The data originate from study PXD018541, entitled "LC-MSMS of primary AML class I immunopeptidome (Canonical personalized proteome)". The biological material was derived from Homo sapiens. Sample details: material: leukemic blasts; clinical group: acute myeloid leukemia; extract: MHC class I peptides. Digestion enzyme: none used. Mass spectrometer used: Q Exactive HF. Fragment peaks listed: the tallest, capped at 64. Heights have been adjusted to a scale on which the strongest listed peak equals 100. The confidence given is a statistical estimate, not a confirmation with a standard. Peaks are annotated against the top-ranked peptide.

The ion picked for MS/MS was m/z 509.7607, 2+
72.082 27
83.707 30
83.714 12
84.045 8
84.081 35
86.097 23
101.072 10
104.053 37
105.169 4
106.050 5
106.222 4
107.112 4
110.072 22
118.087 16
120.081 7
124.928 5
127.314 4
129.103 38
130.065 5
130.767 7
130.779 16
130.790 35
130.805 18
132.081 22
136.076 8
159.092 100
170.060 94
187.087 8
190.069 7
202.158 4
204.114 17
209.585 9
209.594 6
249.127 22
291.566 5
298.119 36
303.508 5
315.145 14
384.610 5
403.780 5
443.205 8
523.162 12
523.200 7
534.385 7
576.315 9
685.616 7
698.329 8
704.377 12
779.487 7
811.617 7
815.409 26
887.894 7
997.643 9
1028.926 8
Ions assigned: y1 +V = 118.09 | y2 +M = 249.13 | y5 +KAQ = 576.32 | y6 +Q = 704.38 | b2 +WQ = 315.15 | b3 +Q = 443.21 | y7-NH3 = 815.41 | b2-NH3 = 298.12 | imm(V) = 72.08 | imm(Q-NH3) = 84.05 | imm(K-NH3) = 84.08 | imm(Q) = 101.07 | imm(M) = 104.05 | imm(W) = 159.09
Sequence: WQQKAQMV [confident, 98%]
Elemental formula: C45H71N13O12S
Precursor mass error: +0.3 ppm
Intensity explained: 41%
Organism: Homo sapiens